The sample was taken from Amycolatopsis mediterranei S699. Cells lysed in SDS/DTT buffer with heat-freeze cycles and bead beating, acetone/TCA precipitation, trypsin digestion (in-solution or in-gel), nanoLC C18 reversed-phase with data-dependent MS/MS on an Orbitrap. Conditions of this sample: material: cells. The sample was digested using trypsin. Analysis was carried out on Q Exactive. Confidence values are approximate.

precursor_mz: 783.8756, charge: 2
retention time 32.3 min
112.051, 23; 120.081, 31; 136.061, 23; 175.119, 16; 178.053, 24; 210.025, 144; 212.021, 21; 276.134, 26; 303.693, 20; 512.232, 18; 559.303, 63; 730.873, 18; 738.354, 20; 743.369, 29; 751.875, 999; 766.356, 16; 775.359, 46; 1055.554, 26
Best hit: FQM[Oxidation]ATGQLDNNRR (confidence 0.90)
Formula: C63H103N23O22S | Matched intensity: 77% | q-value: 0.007 | Species: Amycolatopsis mediterranei | Stretches of unproven order: F1-Q2, M3-D9, N10-R12
Matched peaks:
- 120.081: F immonium
- 175.119: y1
- 276.134: b2
- 559.303: y4
- 751.875: prec-CH4SO++
- 775.359: prec-NH3++
- 1055.554: y9-H2O